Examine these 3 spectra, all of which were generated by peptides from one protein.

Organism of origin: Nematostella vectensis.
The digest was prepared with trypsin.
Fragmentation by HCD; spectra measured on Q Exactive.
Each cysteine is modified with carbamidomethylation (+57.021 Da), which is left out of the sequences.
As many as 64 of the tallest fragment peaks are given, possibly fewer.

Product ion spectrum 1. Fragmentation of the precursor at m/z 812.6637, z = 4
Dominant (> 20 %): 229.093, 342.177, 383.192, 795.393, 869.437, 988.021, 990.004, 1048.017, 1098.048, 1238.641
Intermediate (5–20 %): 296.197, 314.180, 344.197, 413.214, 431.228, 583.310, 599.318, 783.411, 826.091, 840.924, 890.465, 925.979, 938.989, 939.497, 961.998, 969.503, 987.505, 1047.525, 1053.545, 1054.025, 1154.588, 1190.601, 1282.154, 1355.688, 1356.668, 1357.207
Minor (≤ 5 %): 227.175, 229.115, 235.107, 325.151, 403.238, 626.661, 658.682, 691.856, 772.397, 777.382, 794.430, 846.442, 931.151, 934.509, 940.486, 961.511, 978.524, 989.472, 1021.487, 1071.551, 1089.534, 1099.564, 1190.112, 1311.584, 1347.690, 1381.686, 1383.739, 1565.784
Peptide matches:
1. NNIPVFSPAITDGAIGDAIYFHSYRNPGLK, probable, 90%
Fragment annotation:
229.093 b(2)
235.107 int(FS)
314.180 a(3)
325.151 b(3)-NH3
342.177 b(3)
344.197 int(PVF)
431.228 int(PVFS)
599.318 int(PVFSPA)
772.397 b(7)
783.411 y(13)++
826.091 y(23)+++
840.924 y(14)++
869.437 b(8)
925.979 y(16)++
934.509 y(8)
940.486 b(9)
961.511 y(17)++
969.503 y(27)+++
990.004 y(18)++
1047.525 y(19)++
1048.017 y(19)++ isotope
1053.545 y(9)-H2O
1071.551 y(9)
1089.534 y(20)-NH3++
1098.048 y(20)++
1154.588 y(21)++
1190.112 y(22)++
1238.641 y(23)++
1282.154 y(24)++
1355.688 y(25)++
1381.686 y(11)

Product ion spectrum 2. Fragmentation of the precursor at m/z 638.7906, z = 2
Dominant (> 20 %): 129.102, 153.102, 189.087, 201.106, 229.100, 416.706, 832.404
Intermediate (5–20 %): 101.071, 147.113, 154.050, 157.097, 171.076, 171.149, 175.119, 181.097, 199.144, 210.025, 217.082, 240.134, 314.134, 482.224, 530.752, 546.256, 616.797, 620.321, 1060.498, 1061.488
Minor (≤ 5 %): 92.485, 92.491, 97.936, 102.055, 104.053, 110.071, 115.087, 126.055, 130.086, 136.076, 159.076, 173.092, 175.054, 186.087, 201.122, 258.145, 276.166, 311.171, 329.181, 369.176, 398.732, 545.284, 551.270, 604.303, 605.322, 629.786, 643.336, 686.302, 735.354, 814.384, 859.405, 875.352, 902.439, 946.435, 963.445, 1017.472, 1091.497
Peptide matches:
1. SEPMPDGSETVK, confident, 99%
Fragment annotation:
102.055 imm(E)
104.053 imm(M)
129.102 y(1)-H2O
130.086 y(1)-NH3
147.113 y(1)
189.087 a(2)
201.106 int(PM-CO)
201.122 int(TV)
217.082 b(2)
229.100 int(PM)
314.134 b(3)
416.706 y(8)++
482.224 y(9)++
530.752 y(10)++
620.321 y(6)
629.786 parent-H2O++
735.354 y(7)
832.404 y(8)
963.445 y(9)
1060.498 y(10)

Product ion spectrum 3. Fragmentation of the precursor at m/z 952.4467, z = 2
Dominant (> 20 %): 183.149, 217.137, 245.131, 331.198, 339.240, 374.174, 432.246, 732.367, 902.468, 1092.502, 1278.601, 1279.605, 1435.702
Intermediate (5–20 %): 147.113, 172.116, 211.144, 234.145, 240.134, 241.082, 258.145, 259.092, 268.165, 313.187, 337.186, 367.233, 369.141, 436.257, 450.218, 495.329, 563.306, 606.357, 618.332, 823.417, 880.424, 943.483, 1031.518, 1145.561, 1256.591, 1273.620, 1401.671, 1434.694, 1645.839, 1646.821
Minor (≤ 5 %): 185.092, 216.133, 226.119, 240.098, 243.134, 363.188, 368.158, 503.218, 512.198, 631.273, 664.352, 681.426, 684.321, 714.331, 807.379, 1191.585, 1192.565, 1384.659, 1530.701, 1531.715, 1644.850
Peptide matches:
1. MLEEQQNEGINWTPSK, confident, 99%
Fragment annotation:
147.113 y(1)
185.092 int(PS)
216.133 y(2)-H2O
217.137 a(2)
234.145 y(2)
241.082 int(EE-H2O)
243.134 int(LE)
245.131 b(2)
259.092 int(EE)
313.187 y(3)-H2O
331.198 y(3)
374.174 b(3)
432.246 y(4)
503.218 b(4)
618.332 y(5)
631.273 b(5)
732.367 y(6)
902.468 y(8)
1031.518 y(9)
1145.561 y(10)
1256.591 y(11)-NH3
1273.620 y(11)
1384.659 y(12)-NH3
1401.671 y(12)
1530.701 y(13)
1531.715 y(13) isotope

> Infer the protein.
deoxyhypusine synthase (NEMVEDRAFT_v1g172583, A7SNR4).

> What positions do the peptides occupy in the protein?
SEPMPDGSETVK (20-31), MLEEQQNEGINWTPSK (190-205), NNIPVFSPAITDGAIGDAIYFHSYRNPGLK (227-256).

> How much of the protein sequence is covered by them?
16% coverage, from 58 of 366 residues.